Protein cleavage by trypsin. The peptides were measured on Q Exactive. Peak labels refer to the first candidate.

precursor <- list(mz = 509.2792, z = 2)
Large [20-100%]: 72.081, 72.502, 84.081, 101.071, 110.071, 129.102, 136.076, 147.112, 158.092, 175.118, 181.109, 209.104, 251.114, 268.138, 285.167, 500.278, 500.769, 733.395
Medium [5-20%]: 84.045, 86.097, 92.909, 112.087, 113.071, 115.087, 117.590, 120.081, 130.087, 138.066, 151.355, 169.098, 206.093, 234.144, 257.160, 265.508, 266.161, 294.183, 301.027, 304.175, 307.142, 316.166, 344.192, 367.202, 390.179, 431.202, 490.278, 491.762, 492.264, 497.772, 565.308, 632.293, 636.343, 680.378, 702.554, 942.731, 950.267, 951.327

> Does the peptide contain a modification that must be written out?
The answer is no.

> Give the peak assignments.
[(175.118, "y1"), (733.395, "y6"), (268.138, "b2-NH3"), (500.769, "parent-NH3^2"), (72.081, "V immonium"), (285.167, "b2"), (158.092, "y1-NH3"), (500.278, "parent-H2O^2"), (136.076, "Y immonium"), (101.071, "a1"), (112.087, "R-NH3 immonium"), (367.202, "y6^2"), (565.308, "y4"), (84.045, "Q-NH3 immonium"), (680.378, "b6"), (636.343, "y5"), (169.098, "internal PA")]

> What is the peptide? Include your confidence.
QRPAVQYR
Assignment confidence: secure